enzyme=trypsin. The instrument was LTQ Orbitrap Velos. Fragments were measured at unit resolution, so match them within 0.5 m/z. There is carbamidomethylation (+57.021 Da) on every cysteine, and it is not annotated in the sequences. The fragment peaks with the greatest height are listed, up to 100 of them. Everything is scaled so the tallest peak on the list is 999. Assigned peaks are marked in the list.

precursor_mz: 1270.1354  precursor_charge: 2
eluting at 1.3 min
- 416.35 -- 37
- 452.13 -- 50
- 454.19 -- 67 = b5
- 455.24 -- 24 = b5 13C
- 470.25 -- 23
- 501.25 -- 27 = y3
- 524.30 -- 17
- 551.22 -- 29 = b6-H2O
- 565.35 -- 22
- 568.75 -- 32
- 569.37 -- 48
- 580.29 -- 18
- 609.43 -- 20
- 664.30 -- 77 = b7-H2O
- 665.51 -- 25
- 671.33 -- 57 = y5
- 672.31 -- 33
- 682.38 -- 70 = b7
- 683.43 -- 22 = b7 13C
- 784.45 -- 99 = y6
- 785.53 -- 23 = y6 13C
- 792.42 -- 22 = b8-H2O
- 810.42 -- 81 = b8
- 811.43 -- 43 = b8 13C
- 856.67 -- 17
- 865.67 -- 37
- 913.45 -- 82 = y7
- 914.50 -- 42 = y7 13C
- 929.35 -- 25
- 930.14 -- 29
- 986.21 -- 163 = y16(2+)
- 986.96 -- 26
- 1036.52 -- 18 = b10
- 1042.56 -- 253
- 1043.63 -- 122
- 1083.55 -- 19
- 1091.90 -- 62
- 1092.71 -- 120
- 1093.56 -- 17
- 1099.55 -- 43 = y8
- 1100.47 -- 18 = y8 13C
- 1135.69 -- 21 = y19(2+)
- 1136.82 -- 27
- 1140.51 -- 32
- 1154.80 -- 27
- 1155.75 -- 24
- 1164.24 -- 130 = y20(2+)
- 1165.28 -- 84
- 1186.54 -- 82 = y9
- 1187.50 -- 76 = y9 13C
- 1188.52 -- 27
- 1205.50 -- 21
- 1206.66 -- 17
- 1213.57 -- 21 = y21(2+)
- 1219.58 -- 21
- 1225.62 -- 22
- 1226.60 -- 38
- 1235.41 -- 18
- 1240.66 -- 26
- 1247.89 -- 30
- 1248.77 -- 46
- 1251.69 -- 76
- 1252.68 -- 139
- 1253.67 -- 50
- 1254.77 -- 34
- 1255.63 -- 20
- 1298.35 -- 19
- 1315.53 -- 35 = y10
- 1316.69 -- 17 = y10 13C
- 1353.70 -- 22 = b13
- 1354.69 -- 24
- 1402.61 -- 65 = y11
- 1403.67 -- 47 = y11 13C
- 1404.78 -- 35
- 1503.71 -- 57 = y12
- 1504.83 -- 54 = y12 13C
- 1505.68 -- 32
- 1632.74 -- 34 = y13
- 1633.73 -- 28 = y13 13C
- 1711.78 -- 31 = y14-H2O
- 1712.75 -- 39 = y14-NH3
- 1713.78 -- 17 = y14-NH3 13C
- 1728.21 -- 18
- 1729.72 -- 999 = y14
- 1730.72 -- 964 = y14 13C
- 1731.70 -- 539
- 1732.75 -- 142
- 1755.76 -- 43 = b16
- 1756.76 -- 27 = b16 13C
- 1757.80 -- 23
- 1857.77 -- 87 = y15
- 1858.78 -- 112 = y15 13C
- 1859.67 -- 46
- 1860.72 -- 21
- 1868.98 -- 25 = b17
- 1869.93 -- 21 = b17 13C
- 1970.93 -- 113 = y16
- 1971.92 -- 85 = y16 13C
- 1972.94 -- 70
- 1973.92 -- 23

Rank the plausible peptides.
- IVGSPDLKPETSESWELGLYYR: very strong

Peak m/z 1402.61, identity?
The signal at m/z 1402.61 is annotated y11: the last 11 residues (SESWELGLYYR), charge 1+.